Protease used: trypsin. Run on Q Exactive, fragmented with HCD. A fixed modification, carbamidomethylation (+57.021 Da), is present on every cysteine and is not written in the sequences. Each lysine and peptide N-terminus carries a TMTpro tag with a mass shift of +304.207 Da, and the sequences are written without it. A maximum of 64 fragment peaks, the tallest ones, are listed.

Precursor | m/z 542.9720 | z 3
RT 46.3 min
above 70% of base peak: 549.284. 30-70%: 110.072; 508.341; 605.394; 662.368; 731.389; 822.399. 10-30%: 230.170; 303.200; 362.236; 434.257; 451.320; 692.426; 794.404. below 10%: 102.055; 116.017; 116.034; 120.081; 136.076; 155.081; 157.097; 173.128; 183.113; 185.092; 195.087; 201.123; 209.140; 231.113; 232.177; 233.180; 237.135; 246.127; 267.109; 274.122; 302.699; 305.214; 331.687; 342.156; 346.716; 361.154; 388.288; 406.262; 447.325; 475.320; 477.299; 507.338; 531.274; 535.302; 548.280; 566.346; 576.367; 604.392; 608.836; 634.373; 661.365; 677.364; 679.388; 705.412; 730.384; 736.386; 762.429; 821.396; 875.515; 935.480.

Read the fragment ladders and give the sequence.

Neutral mass 1625.894 Da (precursor m/z 542.9720, 3+).

y series, C-terminal residue first, counted from water plus a proton (19.018):
y1 451.320: +432.302 = K(+304.21)
y2 508.341: +57.021 = G
y3 605.394: +97.053 = P
y4 692.426: +87.032 = S
Mass difference, last y ion to MH+: 934.48 = unidentified residues

b series read N-terminus first; origin at a proton (1.007):
b1 434.257: +433.250 = E with the terminal +304.21
b2 549.284: +115.027 = D
b3 662.368: +113.084 = L/I
b4 822.399: +160.031 = C(+57.02)
b5 935.480: +113.081 = L/I

Answer: the peptide is EDLCISPGK, with calculated mass 1625.894 Da. Telling L from I takes more than these masses.

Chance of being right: 99%
What each peak is: b2+ (549.284), y2+ (508.341), y3+ (605.394), b3+ (662.368), b4+ (822.399), y3++ (303.200), y1+ (451.320), a4+ (794.404), b1+ (434.257), y4+ (692.426), a3+ (634.373), whole tag (305.214), int(SP-CO) (157.097), int(LC-CO) (246.127), int(IS) (201.123), E immonium (102.055), int(SP) (185.092), int(PG) (155.081), a1+ (406.262), int(CIS) (361.154), int(IS-H2O) (183.113), y4++ (346.716), b2-H2O+ (531.274), int(LC) (274.122), b5+ (935.480), int(IS-CO) (173.128)